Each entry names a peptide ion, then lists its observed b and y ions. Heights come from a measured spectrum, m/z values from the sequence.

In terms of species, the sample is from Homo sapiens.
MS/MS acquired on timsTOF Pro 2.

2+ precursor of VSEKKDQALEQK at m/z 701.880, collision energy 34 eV
275.1714	71	y2
517.2980	33	y4
588.3351	100	y5
716.3937	47	y6
831.4207	69	y7
886.4629	61	b8
959.5156	60	y8
999.5469	17	b9
1128.5895	62	b10

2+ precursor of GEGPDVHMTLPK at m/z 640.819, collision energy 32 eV
244.1656	81	y2
357.2496	30	y3
458.2973	40	y4
555.2409	58	b6
589.3378	19	y5
692.2998	33	b7
726.3967	80	y6
823.3403	18	b8
825.4651	17	y7
924.3880	61	b9
940.4921	39	y8
1037.4720	100	b10
1037.5448	22	y9
1094.5663	17	y10

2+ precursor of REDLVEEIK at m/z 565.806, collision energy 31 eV
260.1969	49	y2
389.2395	30	y3
401.1779	20	b3
514.2620	32	b4
518.2820	36	y4
613.3304	83	b5
617.3505	7	y5
730.4345	20	y6
742.3730	43	b6
845.4615	34	y7
871.4156	100	b7
984.4996	90	b8

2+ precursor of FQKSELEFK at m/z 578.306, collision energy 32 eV
276.1343	45	b2
294.1812	58	y2
423.2238	43	y3
536.3079	22	y4
665.3505	38	y5
733.3879	91	b6
752.3825	100	y6
862.4305	43	b7
880.4775	77	y7
1008.5360	49	y8

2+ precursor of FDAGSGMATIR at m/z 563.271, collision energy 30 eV
263.1026	71	b2
288.2030	8	y2
334.1397	26	b3
389.2507	16	y3
460.2878	17	y4
591.3283	51	y5
648.3497	48	y6
666.2552	34	b7
735.3818	48	y7
792.4033	100	y8
863.4404	72	y9
978.4673	80	y10

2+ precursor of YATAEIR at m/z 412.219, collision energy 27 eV
235.1077	22	b2
288.2030	8	y2
336.1554	15	b3
417.2456	19	y3
488.2827	12	y4
589.3304	100	y5
660.3675	64	y6

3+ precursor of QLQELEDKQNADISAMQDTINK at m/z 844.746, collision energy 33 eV
261.1557	35	y2
374.2398	60	y3
460.7289	26	y8^2
475.2875	29	y4
492.7535	68	b8^2
499.2511	30	b4
504.2449	52	y9^2
560.7870	91	y10^2
590.3144	55	y5
612.3351	31	b5
613.8042	47	b10^2
618.3005	61	y11^2
649.3228	68	b11^2
653.8190	57	y12^2
706.8362	93	b12^2
718.3730	21	y6
741.3777	13	b6
763.3783	100	b13^2
806.8943	60	b14^2
842.4128	48	b15^2
849.4135	54	y7
907.9331	44	b16^2
920.4506	30	y8
960.9520	9	y17^2
971.9624	44	b17^2
984.4996	17	b8
1007.4826	44	y9
1017.4940	44	y18^2
1029.4758	42	b18^2
1079.9996	42	b19^2
1082.0154	28	y19^2
1120.5667	48	y10
1136.5417	26	b20^2
1146.0447	38	y20^2
1193.5632	49	b21^2
1202.5867	34	y21^2
1226.6012	7	b10
1235.5936	28	y11
1306.6307	23	y12
1412.6652	15	b12
1612.7812	17	b14